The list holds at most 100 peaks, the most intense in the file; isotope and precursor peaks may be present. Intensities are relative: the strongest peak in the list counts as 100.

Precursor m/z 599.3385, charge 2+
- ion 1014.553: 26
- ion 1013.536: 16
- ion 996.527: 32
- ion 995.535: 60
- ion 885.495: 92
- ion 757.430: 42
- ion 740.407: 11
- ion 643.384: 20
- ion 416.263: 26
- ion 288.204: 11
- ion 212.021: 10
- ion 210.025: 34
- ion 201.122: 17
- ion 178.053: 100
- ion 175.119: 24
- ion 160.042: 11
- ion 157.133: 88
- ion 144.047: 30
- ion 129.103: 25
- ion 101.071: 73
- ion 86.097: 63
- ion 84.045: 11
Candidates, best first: {"ALQQNNIQLR": 0.99}
Modifications: none
Theoretical neutral mass: 1196.6626 Da
Mass error: -0.1 ppm
Interpreted peaks:
* 84.045 = immonium Q-NH3
* 86.097 = immonium L/I
* 101.071 = immonium Q
* 157.133 = a2
* 175.119 = y1
* 288.204 = y2
* 416.263 = y3
* 643.384 = y5
* 740.407 = y6-NH3
* 757.430 = y6
* 885.495 = y7
* 996.527 = y8-NH3
* 1013.536 = y8

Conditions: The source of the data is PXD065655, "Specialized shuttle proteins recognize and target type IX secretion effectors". The sample derives from Flavobacterium johnsoniae. Conditions of this sample: strain: CJ1827 (streptomycin-resistant derivative of ATCC 17061); material: cell lysate; medium: Casitone Yeast Extract (CYE); extract: anti-GFP co-immunoprecipitation after DSSO cross-linking. The peptides come from proteins digested with trypsin. Analysis was carried out on Q Exactive Plus. Peaks come from MaxQuant's processed lists, in which most multiply charged fragments are given as 1+.